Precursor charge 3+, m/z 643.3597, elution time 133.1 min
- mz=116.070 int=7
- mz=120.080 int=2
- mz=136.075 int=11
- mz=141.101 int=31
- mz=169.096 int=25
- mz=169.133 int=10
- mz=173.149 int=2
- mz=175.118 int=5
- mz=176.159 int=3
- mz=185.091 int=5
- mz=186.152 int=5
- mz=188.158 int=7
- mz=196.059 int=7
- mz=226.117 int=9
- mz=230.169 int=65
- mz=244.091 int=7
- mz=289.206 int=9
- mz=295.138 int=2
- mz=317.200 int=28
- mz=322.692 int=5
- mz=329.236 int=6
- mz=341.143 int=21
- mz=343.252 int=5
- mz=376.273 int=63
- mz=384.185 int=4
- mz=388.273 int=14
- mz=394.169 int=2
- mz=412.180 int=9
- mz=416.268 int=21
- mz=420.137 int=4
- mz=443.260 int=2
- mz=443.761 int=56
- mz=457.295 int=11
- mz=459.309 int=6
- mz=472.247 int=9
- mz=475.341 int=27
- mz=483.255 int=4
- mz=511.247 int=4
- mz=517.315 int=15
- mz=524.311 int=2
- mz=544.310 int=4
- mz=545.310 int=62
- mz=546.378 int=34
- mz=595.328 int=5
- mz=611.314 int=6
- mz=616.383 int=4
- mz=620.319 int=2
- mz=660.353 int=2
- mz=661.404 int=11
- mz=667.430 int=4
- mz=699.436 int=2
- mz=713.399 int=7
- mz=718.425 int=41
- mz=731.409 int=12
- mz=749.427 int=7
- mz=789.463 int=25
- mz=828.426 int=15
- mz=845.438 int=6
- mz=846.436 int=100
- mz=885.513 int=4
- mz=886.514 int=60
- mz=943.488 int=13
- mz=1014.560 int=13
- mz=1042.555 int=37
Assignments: 376.27 (y1), 475.34 (y2), 546.38 (y3), 661.40 (y4), 718.43 (y5), 789.46 (y6), 886.51 (y7), 443.76 (y7^2+), 317.20 (b1), 416.27 (b2), 545.31 (b3), 731.41 (b5), 846.44 (b6), 943.49 (b7), 1042.56 (b8), 322.69 (y4-NH3^2+), 713.40 (b5-H2O), 828.43 (b6-H2O), 289.21 (a1), 388.27 (a2), 517.32 (a3), 1014.56 (a8), 141.10 (internal PA-CO), 169.10 (internal PA), 226.12 (internal PAG), 244.09 (internal AGD), 341.14 (internal PAGD), 412.18 (internal PAGDA), 511.25 (internal PAGDAV), 230.17 (tag ion)
Best candidate: (+229.16)-SVEVSDPVPAGDAVK(+229.16) (almost certain, 99%)
Modified residues: a TMT 6/10/11-plex tag on the N-terminus and a TMT 6/10/11-plex tag on K15; Error: -4.9 ppm; Bond coverage: 13 of 14; Protein match: Protein-glutamine gamma-glutamyltransferase 2 (Tgm2, Q9WVJ6); Residues: 634-648

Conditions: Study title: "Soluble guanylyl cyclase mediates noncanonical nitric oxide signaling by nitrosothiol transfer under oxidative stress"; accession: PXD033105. Organisms in this study: Mus musculus and Rattus norvegicus. Protease for the digest: trypsin. Spectrometer: Q Exactive HF.